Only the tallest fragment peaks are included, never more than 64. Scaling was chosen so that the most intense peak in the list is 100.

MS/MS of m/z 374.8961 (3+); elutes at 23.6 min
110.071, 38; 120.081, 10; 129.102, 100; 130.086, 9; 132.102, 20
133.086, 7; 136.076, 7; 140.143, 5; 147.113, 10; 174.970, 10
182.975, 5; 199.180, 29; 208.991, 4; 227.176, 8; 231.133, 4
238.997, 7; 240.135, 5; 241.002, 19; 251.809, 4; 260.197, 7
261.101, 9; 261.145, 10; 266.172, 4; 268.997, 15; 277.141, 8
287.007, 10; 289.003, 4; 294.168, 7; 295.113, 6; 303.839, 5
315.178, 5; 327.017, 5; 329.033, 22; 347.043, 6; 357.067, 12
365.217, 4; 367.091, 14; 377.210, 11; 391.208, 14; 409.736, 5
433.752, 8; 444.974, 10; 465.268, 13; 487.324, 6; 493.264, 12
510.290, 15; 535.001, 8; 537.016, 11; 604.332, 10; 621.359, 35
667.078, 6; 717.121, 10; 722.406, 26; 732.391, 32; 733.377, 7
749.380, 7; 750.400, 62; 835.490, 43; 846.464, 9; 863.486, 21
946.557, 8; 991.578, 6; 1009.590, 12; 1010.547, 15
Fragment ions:
  132.102 y1
  260.197 y2
  294.168 b2
  493.264 b4
  621.359 b5
  750.400 b6
  863.486 b7
  991.578 b8
  277.141 b2-17
  604.332 b5-17
  732.391 b6-18
  733.377 b6-17
  846.464 b7-17
  266.172 a2
  465.268 a4
  722.406 a6
  835.490 a7
  110.071 H immonium
Best match: HRAQKELKL [99%]
Modifications: none
Monoisotopic mass: 1121.6669 Da
Precursor error: -0.4 ppm
Matched intensity: 41%
Bond coverage: 6 of 8
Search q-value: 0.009
From protein: Guanine nucleotide exchange factor for Rab-3A (RAB3IL1, Q8TBN0)
Position in protein: 84-92
Organism: Homo sapiens
Stretches of unproven order: H1-R2, A3-Q4

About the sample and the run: Origin (species): Homo sapiens. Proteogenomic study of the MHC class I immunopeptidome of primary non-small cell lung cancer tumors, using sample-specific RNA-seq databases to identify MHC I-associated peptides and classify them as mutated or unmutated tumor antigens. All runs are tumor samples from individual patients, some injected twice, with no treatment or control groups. The sample: material: lung tumor tissue; clinical group: non-small cell lung carcinoma; extract: MHC class I immunoprecipitation (W6/32), eluted peptides. Protease: none. Measured on orbitrap.